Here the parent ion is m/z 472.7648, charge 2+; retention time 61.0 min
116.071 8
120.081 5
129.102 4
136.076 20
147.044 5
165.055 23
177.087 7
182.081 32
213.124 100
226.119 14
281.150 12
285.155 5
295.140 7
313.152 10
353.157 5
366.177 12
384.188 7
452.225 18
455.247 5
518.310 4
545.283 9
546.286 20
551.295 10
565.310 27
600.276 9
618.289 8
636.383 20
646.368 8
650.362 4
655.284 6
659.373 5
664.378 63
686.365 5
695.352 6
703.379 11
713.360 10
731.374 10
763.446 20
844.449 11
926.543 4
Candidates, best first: {"GTHGVIVVY": "99%"}
PTMs: none | Chemical formula: C44H69N11O12 | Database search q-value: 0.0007 | Protein: Ras-related protein Rab-35 (RAB35, Q15286) | Taxon: Homo sapiens
Matched peaks: 182.081 (y1), 281.150 (y2), 353.157 (b4), 452.225 (b5), 565.310 (b6), 664.378 (b7), 763.446 (b8), 646.368 (b7-18), 636.383 (a7), 136.076 (immonium Y)

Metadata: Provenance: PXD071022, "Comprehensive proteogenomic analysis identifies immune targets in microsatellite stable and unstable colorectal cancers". Derived from Homo sapiens. Sample details: material: primary tumor tissue (colon); clinical group: colorectal adenocarcinoma; extract: HLA class I peptides (W6/32 immunoprecipitation). No digest: the peptides were measured without adding a protease. The instrument used was Orbitrap Ascend.